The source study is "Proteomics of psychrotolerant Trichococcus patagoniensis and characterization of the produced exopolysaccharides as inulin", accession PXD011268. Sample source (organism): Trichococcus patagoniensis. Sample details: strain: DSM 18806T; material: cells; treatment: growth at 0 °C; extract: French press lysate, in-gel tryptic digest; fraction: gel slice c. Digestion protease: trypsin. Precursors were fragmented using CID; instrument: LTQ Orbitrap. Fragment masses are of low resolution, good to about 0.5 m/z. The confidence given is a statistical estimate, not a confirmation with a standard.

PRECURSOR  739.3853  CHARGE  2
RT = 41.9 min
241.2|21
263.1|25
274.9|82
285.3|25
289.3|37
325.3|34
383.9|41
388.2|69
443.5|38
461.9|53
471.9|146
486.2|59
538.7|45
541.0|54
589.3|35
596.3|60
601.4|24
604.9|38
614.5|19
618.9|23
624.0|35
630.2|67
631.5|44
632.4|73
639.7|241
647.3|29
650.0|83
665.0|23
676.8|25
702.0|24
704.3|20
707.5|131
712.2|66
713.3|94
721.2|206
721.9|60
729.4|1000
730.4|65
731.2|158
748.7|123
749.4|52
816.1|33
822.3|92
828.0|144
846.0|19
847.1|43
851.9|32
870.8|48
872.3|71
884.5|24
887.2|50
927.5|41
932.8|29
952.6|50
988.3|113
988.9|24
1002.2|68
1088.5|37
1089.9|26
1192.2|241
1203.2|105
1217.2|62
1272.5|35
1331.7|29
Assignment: EGVGFC[Carbamidomethyl]VPPFIQK
ID confidence: firm, 99%
Could also be: -
Formula: C69H104N16O18S; Calculated mass: 1476.7435 Da; Error: +8.5 ppm; Intensity explained: 47%; Bonds covered: 7 of 12; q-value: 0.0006; Species: Trichococcus patagoniensis; Order taken from the database: E1-V3, G4-F5, P9-F10, Q12-K13
Ion assignments: y2+ at 274.9 | y3+ at 388.2 | y6+ at 729.4 | y8+ at 988.3 | y10+ at 1192.2 | b6+ at 650.0 | b8+ at 846.0 | b11+ at 1203.2 | y6-NH3+ at 712.2 | b5-H2O+ at 471.9 | a5+ at 461.9 | a7+ at 721.2 | b8-H2O+ or y7+ at 828.0